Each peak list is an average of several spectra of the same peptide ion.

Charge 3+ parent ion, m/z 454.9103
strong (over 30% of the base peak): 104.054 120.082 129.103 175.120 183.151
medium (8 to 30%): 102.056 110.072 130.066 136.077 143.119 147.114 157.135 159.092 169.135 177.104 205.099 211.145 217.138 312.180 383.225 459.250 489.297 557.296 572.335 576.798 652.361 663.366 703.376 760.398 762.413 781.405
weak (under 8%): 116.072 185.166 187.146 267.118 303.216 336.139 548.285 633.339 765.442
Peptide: PLGGSGIEYWKR
Confidence: 0.99
Modified residues: none | Theoretical neutral mass: 1361.7092 Da | Bond coverage: 8 of 11 | Source protein: Phosphoglucomutase (pgm, P36938) | Protein's organism: Escherichia coli
Fragment matches: imm(E) 102.056, imm(Y) 136.077, imm(W) 159.092, y(1) 175.120, a(2) 183.151, b(2) 211.145, y(2) 303.216, y(3) 489.297, y(9)^2+ 548.285, y(10)^2+ 576.798, y(11)^2+ 633.339, y(4) 652.361, y(5) 781.405

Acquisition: The sample derives from Escherichia coli. The fragments were produced by HCD.